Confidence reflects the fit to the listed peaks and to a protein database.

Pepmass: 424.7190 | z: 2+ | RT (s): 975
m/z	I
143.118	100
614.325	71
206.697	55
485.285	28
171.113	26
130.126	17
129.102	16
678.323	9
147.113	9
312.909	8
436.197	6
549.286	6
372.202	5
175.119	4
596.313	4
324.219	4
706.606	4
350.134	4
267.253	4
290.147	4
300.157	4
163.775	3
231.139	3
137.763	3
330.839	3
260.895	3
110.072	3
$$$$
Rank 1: AVELNM(ox)R - 50%; or AVEINM(ox)R - 50%
Leucine and isoleucine cannot be told apart here.
Precursor neutral mass: 847.423 Da
Peak identities (first sequence): a2 at 143.118, b2 at 171.113, y1 at 175.119, b3 at 300.157, y3-CH4SO at 372.202, y3 at 436.197, y4-CH4SO at 485.285, y4 at 549.286, y5-CH4SO at 614.325, y5 at 678.323

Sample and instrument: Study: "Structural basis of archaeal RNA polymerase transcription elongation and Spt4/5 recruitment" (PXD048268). The origin of the sample is Pyrococcus furiosus. The sample: strain: HisOnly; material: His-tag affinity eluate from cell lysate; genotype: plasmid expressing 6xHis-tag only; treatment: pulldown bait: His-tag only (control); time: 12 hours growth; medium: half-strength SME with yeast extract, peptone, pyruvate; setting: 95 °C, anaerobic. Peptides were produced with trypsin as the protease. Spectrometer: Q Exactive HF.